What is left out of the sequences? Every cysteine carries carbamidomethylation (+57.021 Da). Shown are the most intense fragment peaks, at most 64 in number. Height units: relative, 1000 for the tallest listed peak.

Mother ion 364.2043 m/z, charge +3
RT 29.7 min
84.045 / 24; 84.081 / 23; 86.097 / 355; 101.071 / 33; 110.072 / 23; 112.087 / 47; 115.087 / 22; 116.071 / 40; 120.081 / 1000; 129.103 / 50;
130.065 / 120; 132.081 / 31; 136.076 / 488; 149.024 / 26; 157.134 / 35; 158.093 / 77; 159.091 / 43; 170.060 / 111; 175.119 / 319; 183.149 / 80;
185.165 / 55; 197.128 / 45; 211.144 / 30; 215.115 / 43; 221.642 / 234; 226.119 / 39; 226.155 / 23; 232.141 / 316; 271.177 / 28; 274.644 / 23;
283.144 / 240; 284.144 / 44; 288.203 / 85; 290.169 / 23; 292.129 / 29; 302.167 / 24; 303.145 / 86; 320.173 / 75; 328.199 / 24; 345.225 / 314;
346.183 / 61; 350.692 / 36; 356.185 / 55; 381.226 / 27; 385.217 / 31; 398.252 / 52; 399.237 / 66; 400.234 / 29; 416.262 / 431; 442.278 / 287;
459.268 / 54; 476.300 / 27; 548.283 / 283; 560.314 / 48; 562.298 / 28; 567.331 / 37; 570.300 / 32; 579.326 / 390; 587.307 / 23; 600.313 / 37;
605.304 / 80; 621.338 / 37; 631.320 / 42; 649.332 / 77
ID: YRLDTPIGR 0.99
Modifications: none; Calculated monoisotopic mass: 1089.5931 Da; Precursor error: -1.9 ppm; Matched intensity: 47%; Backbone bonds with an ion: 6 of 8; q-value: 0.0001; Protein: non-specific serine/threonine protein kinase (FRAAL1191, Q0RRG6); Position in protein: 24-32; Organism: Frankia alni; Observed mass: 1089.591 Da
Identified fragments:
84.045 / 24 unassigned; 84.081 / 23 unassigned; 86.097 / 355 imm L/I; 101.071 / 33 unassigned; 110.072 / 23 unassigned; 112.087 / 47 imm R-NH3; 115.087 / 22 unassigned; 116.071 / 40 unassigned; 120.081 / 1000 unassigned; 129.103 / 50 unassigned;
130.065 / 120 unassigned; 132.081 / 31 unassigned; 136.076 / 488 imm Y; 149.024 / 26 unassigned; 157.134 / 35 unassigned; 158.093 / 77 y1-NH3; 159.091 / 43 unassigned; 170.060 / 111 unassigned; 175.119 / 319 y1; 183.149 / 80 PI-CO internal;
185.165 / 55 unassigned; 197.128 / 45 unassigned; 211.144 / 30 PI internal; 215.115 / 43 y2-NH3; 221.642 / 234 y4^2; 226.119 / 39 unassigned; 226.155 / 23 unassigned; 232.141 / 316 y2; 271.177 / 28 unassigned; 274.644 / 23 b4^2;
283.144 / 240 unassigned; 284.144 / 44 unassigned; 288.203 / 85 unassigned; 290.169 / 23 unassigned; 292.129 / 29 unassigned; 302.167 / 24 unassigned; 303.145 / 86 b2-NH3; 320.173 / 75 b2; 328.199 / 24 y3-NH3; 345.225 / 314 y3;
346.183 / 61 unassigned; 350.692 / 36 unassigned; 356.185 / 55 unassigned; 381.226 / 27 unassigned; 385.217 / 31 RLD internal; 398.252 / 52 unassigned; 399.237 / 66 unassigned; 400.234 / 29 unassigned; 416.262 / 431 unassigned; 442.278 / 287 y4;
459.268 / 54 unassigned; 476.300 / 27 unassigned; 548.283 / 283 b4; 560.314 / 48 unassigned; 562.298 / 28 unassigned; 567.331 / 37 unassigned; 570.300 / 32 unassigned; 579.326 / 390 unassigned; 587.307 / 23 unassigned; 600.313 / 37 unassigned;
605.304 / 80 unassigned; 621.338 / 37 a5; 631.320 / 42 b5-H2O; 649.332 / 77 b5

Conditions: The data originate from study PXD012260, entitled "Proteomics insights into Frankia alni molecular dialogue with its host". The sample originates from Frankia alni ACN14a. The sample: strain: ACN14a. Digestion enzyme: trypsin. Data acquired on Q Exactive.